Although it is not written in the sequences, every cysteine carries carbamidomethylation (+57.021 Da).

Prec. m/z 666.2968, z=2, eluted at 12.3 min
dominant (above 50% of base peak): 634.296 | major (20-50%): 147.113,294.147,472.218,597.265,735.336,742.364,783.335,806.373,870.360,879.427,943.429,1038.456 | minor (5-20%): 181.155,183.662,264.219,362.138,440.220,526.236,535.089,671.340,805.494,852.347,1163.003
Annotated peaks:
  147.113 y1 +K
  294.147 y2 +M(+15.99)
  735.336 y7
  806.373 y8 +A
  943.429 y9 +H
  472.218 y9++
  526.236 b5
  597.265 b6 +A
  783.335 b8 +AD
  870.360 b9 +S
  1038.456 b11 +PA
  671.340 y7-CH4SO
  440.220 y9-CH4SO++
  852.347 b9-H2O
Putative peptide: TDATHAADSPAM(+15.99)K (confidence 0.99)
Elemental formula: C53H86N16O22S
Calculated monoisotopic mass: 1330.5823 Da
Explained intensity: 56%
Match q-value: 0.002
Protein: Uncharacterized protein (RvY_00942-1, A0A1D1UEJ7)
Taxon: Ramazzottius varieornatus

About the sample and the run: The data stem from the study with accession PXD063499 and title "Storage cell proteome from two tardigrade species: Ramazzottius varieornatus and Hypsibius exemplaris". The study covers Ramazzottius varieornatus and Hypsibius exemplaris. Experimental condition: material: storage cells; treatment: starved 48 h. Enzymatic digestion was performed using trypsin. Spectra were recorded on Orbitrap Exploris 480 using HCD fragmentation.